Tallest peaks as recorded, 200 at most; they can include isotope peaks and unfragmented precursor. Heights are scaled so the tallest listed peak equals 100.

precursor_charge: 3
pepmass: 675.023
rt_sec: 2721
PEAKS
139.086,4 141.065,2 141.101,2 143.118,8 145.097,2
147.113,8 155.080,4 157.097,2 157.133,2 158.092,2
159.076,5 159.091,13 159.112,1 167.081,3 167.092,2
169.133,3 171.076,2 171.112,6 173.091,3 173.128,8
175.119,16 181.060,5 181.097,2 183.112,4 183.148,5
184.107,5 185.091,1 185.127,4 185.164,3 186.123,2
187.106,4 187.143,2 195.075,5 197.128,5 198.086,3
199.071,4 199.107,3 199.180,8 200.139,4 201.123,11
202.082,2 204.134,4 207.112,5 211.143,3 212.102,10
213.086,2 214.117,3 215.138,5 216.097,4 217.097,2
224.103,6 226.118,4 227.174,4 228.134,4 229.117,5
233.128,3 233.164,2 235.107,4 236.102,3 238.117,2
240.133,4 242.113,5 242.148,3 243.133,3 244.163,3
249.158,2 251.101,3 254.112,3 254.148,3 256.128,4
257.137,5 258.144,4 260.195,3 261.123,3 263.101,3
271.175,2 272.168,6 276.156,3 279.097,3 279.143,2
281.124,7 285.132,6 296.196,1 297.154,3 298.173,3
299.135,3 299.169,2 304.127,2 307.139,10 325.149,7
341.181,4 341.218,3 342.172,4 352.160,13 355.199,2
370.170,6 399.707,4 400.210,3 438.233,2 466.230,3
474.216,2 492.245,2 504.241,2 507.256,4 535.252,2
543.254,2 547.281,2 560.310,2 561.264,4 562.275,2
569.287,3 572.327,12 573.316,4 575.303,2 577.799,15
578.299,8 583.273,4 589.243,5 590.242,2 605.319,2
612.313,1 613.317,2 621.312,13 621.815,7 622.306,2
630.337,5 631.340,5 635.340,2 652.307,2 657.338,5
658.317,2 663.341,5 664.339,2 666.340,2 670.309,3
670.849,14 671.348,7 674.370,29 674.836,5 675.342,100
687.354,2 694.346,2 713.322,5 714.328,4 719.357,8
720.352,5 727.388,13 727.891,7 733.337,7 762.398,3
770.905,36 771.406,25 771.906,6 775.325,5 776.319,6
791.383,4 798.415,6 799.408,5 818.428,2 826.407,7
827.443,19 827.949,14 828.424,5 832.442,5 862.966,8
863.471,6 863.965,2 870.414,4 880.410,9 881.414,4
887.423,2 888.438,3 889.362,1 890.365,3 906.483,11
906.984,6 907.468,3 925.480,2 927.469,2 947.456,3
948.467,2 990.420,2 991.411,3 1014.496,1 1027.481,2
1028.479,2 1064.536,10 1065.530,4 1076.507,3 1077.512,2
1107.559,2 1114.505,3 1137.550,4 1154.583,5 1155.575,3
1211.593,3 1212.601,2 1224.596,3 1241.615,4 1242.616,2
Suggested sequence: (+57.02)-GPSALSLVSPGIAEDSGRPR
Est. probability: 65%
Not ruled out: none close
Measured neutral mass: 2022.047 Da
Peak identities: 175.119 (y1); 272.168 (y2); 572.327 (y5); 687.354 (y6); 887.423 (y8); 1154.583 (y11); 577.799 (y11²⁺); 1241.615 (y12); 621.312 (y12²⁺); 670.849 (y13²⁺); 727.388 (y14²⁺); 770.905 (y15²⁺); 827.443 (y16²⁺); 862.966 (y17²⁺); 906.483 (y18²⁺); 212.102 (b2); 299.135 (b3); 370.170 (b4); 158.092 (y1-NH3); 870.414 (y8-NH3); 492.245 (y9-NH3²⁺); 1137.550 (y11-NH3); 569.287 (y11-NH3²⁺); 1224.596 (y12-NH3); 612.313 (y12-H2O²⁺); 762.398 (y15-NH3²⁺); 281.124 (b3-H2O); 352.160 (b4-H2O); 184.107 (a2); 224.103 (internal SPG-H2O); 238.117 (internal PSA-H2O); 242.113 (internal SPG); 242.148 (internal GIA); 256.128 (internal PSA); 341.181 (internal VSPG); 355.199 (internal SPGI); 583.273 (internal PGIAED); 578.299 (y11²⁺ 13C); 621.815 (y12²⁺ 13C); 671.348 (y13²⁺ 13C); 727.891 (y14²⁺ 13C); 771.406 (y15²⁺ 13C); 771.906 (y15²⁺ 13C2); 827.949 (y16²⁺ 13C); 863.471 (y17²⁺ 13C); 906.984 (y18²⁺ 13C); 1242.616 (y12 13C)

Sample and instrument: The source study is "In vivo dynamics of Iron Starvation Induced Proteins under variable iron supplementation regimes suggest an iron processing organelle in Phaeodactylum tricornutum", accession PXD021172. Source organism: Phaeodactylum tricornutum. Peptides were generated by digestion with trypsin. The instrument was Q Exactive Plus.